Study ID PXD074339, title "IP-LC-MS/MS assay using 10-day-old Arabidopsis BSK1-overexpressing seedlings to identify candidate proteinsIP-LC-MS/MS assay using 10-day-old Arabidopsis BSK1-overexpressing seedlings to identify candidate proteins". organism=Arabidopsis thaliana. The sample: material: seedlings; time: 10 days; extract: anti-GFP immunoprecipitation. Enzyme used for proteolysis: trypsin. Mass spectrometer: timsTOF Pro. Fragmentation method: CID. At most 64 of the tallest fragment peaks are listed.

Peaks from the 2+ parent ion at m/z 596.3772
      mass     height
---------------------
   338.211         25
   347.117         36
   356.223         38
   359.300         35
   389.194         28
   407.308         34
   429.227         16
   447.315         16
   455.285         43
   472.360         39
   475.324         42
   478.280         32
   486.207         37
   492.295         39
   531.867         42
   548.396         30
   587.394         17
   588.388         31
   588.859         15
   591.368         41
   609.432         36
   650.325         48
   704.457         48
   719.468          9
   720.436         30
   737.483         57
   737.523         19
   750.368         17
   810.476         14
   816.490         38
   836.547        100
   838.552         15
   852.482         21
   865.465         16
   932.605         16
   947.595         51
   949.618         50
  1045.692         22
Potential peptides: {"EILVQHLLVK": 0.90}
PTMs: none
Molecular formula: C56H98N14O14
Calculated mass: 1190.7387 Da
Error: +1.0 ppm
Intensity explained: 32%
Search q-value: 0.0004
Residues the ladder does not order: E1-I2, Q5-K10
Peak assignments:
338.211 → b3-H2O
356.223 → b3
455.285 → b4
478.280 → internal-LVQH
492.295 → internal-QHLL
720.436 → y6-NH3
836.547 → y7
932.605 → y8-NH3
949.618 → y8
1045.692 → y9-NH3